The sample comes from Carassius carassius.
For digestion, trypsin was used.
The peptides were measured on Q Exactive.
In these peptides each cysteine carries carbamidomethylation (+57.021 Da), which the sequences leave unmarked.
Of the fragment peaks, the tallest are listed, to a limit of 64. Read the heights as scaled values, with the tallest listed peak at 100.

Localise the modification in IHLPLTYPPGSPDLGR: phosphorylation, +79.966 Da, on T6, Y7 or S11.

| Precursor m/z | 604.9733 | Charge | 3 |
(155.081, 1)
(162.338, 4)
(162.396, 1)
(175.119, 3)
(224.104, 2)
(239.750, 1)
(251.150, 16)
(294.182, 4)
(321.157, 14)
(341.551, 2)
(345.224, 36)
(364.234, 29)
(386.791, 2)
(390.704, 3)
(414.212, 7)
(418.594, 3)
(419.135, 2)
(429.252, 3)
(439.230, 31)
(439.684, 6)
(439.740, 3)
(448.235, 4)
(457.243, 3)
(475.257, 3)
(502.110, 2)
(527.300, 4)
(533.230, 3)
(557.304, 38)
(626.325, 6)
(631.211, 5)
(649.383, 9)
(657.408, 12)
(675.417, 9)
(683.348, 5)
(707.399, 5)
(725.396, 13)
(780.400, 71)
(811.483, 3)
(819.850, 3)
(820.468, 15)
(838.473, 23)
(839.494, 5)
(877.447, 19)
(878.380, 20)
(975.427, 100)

Fits S11, not Y7: b7 at 838.473, y8 at 878.380 and y9 at 975.427. The fragment evidence, b7 at 838.473, y8 at 878.380 and y9 at 975.427, agrees with S11 but not with T6. The location is S11: IHLPLTYPPGS[+79.9663]PDLGR.

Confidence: almost certain
Identified fragments: [(155.081, "int. PG"), (175.119, "y1"), (251.150, "b2"), (345.224, "y3"), (364.234, "b3"), (390.704, "y8-H3PO4++"), (419.135, "int. PPGS[+79.9663]"), (439.230, "y9-H3PO4++"), (475.257, "int. PLTY"), (557.304, "y5"), (626.325, "y6-H3PO4"), (631.211, "int. PPGS[+79.9663]PD"), (657.408, "b6-H2O"), (675.417, "b6"), (683.348, "y7-H3PO4"), (780.400, "y8-H3PO4"), (820.468, "b7-H2O"), (838.473, "b7"), (877.447, "y9-H3PO4"), (878.380, "y8"), (975.427, "y9")]